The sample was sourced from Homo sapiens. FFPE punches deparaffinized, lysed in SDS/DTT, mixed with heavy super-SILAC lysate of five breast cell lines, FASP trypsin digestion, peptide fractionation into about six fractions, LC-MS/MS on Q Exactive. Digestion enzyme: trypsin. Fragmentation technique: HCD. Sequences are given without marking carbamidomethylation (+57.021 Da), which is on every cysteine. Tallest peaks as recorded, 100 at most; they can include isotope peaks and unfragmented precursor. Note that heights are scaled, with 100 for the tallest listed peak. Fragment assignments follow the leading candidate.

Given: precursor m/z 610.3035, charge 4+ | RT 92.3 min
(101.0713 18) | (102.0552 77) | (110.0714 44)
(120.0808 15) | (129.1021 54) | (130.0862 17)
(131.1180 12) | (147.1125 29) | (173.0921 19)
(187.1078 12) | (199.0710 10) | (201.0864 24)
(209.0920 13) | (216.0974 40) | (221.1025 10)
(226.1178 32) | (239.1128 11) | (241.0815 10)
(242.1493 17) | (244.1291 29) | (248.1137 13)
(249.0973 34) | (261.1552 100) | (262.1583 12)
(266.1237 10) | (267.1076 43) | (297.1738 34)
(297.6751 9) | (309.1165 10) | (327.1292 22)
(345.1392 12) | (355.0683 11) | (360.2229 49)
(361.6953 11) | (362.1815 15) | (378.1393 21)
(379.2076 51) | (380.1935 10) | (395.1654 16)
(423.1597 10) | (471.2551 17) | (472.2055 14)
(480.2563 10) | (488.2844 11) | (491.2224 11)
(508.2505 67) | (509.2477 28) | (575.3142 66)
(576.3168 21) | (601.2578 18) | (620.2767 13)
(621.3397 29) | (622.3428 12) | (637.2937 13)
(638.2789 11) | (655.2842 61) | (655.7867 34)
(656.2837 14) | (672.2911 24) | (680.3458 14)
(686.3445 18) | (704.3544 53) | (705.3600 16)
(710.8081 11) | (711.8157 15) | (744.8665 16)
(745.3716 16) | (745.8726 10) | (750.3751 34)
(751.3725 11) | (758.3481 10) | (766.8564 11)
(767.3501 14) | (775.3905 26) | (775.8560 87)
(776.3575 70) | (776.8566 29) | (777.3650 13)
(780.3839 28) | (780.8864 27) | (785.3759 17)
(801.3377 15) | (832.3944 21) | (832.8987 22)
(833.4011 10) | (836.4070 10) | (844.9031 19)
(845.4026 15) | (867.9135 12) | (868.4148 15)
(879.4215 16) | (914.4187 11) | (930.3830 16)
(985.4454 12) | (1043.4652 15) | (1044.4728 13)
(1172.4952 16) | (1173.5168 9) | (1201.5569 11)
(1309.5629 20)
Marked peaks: [(147.1125, "y_1 +K"), (261.1552, "y_2 +N"), (360.2229, "y_3 +V"), (488.2844, "y_4 +Q"), (575.3142, "y_5 +S"), (704.3544, "y_6 +E"), (775.3905, "y_7 +A"), (680.3458, "y_12++"), (744.8665, "y_13++ +E"), (780.3839, "y_14++ +A"), (844.9031, "y_15++ +E"), (242.1493, "b_2 +LQ"), (379.2076, "b_3 +H"), (508.2505, "b_4 +E"), (621.3397, "b_5 +L"), (750.3751, "b_6 +E"), (879.4215, "b_7 +E"), (775.8560, "b_13++"), (832.3944, "b_14++ +I"), (867.9135, "b_15++ +A"), (129.1021, "y_1-H2O"), (130.0862, "y_1-NH3"), (244.1291, "y_2-NH3"), (471.2551, "y_4-NH3"), (686.3445, "y_6-H2O"), (362.1815, "b_3-NH3"), (491.2224, "b_4-NH3"), (766.8564, "b_13-H2O++"), (767.3501, "b_13-NH3++"), (480.2563, "a_4"), (173.0921, "int(EA-CO)"), (201.0864, "int(EA)"), (216.0974, "int(SQ)"), (239.1128, "int(HE-CO)"), (249.0973, "int(HE-H2O)"), (266.1237, "int(QH)"), (267.1076, "int(HE)"), (327.1292, "int(ESQ-H2O)"), (345.1392, "int(ESQ)"), (380.1935, "int(HEL)"), (395.1654, "int(QHE)"), (101.0713, "imm. Q"), (102.0552, "imm. E"), (110.0714, "imm. H"), (262.1583, "y_2 iso1"), (576.3168, "y_5 iso1"), (622.3428, "b_5 iso1"), (705.3600, "y_6 iso1"), (745.3716, "y_13++ iso1"), (745.8726, "y_13++ iso2"), (751.3725, "b_6 iso1"), (776.3575, "b_13++ iso1"), (776.8566, "b_13++ iso2"), (777.3650, "b_13++ iso3"), (780.8864, "y_14++ iso1"), (832.8987, "b_14++ iso1"), (833.4011, "b_14++ iso2"), (845.4026, "y_15++ iso1"), (868.4148, "b_15++ iso1")]
Assignment: LQHELEEAEERADIAESQVNK (0.50) or IQHELEEAEERADIAESQVNK (0.50)
These differ only by I and L, which have the same mass.
Neutral mass: 2437.185 Da